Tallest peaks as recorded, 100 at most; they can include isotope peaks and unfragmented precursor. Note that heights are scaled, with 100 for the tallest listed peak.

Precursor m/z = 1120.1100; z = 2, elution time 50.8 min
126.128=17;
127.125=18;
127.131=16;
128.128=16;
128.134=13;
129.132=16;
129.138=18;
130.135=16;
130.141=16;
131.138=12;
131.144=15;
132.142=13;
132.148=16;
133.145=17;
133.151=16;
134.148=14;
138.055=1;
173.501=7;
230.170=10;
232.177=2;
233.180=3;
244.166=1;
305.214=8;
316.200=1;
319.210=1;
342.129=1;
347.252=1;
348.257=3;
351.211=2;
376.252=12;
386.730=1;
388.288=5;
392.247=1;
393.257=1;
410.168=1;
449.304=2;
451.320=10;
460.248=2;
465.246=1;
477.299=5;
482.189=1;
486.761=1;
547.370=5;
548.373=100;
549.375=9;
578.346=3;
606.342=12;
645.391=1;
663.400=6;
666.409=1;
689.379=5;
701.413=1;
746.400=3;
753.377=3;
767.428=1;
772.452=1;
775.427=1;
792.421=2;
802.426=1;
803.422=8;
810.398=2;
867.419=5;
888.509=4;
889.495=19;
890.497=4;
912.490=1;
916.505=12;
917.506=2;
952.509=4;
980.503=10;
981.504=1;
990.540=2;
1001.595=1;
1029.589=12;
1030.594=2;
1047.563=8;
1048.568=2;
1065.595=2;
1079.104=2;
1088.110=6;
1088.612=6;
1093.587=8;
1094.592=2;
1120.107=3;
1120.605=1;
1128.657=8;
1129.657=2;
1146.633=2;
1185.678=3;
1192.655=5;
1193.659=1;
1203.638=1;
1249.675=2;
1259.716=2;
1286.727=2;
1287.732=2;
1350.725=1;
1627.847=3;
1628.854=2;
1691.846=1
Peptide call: (+304.21)-ATEM(+15.99)GGILVGTPEDPK(+304.21)
Confidence in the match: high, 99%
Alternatives: none
Chemical formula: C85[13C]14H165N19[15N]4O32S | Calculated monoisotopic mass: 2238.2063 Da | Precursor error: -0.4 ppm | Bond coverage: 14 of 15 | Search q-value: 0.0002 | Protein: Bifunctional epoxide hydrolase 2 (Ephx2, P80299) | Taxon: Rattus norvegicus
Explained peaks:
- y1 +K(+304.21), 451.320
- y2 +P, 548.373
- y3 +D, 663.400
- y5 +PE, 889.495
- y6 +T, 990.540
- y7 +G, 1047.563
- y8 +V, 1146.633
- y9 +L, 1259.716
- b1 +(+304.21)-A, 376.252
- b2 +T, 477.299
- b3 +E, 606.342
- b4 +M(+15.99), 753.377
- b5 +G, 810.398
- b6 +G, 867.419
- b7 +I, 980.503
- b8 +L, 1093.587
- b9 +V, 1192.655
- b10 +G, 1249.675
- b11 +T, 1350.725
- b14 +PED, 1691.846
- y3-H2O, 645.391
- b4-CH4SO, 689.379
- b5-CH4SO, 746.400
- b6-CH4SO, 803.422
- b7-CH4SO, 916.505
- b8-CH4SO, 1029.589
- b9-CH4SO, 1128.657
- b10-CH4SO, 1185.678
- b11-CH4SO, 1286.727
- b14-CH4SO, 1627.847
- a1, 348.257
- a2, 449.304
- a3, 578.346
- a7, 952.509
- a8, 1065.595
- parent-CH4SO^2, 1088.110
- parent^2, 1120.107
- int(PED), 342.129
- tag ion, 305.214
- tag reporter, 126.128
- tag reporter, 127.125
- tag reporter, 127.131
- tag reporter, 128.128
- tag reporter, 128.134
- tag reporter, 129.132
- tag reporter, 129.138
- tag reporter, 130.135
- tag reporter, 130.141
- tag reporter, 131.138
- tag reporter, 131.144
- tag reporter, 132.142
- tag reporter, 132.148
- tag reporter, 133.145
- tag reporter, 133.151
- tag reporter, 134.148
- y2 isotope, 549.375
- y5 isotope, 890.497
- b7-CH4SO isotope, 917.506
- b7 isotope, 981.504
- b8-CH4SO isotope, 1030.594
- y7 isotope, 1048.568
- parent-CH4SO^2 isotope, 1088.612
- b8 isotope, 1094.592
- parent^2 isotope, 1120.605
- b9-CH4SO isotope, 1129.657
- b9 isotope, 1193.659
- b11-CH4SO isotope, 1287.732
- b14-CH4SO isotope, 1628.854

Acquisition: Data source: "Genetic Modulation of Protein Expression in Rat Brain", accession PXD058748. The material is from Rattus norvegicus. Peptides were produced with trypsin as the protease. MS instrument: Orbitrap Fusion | fragmentation: HCD.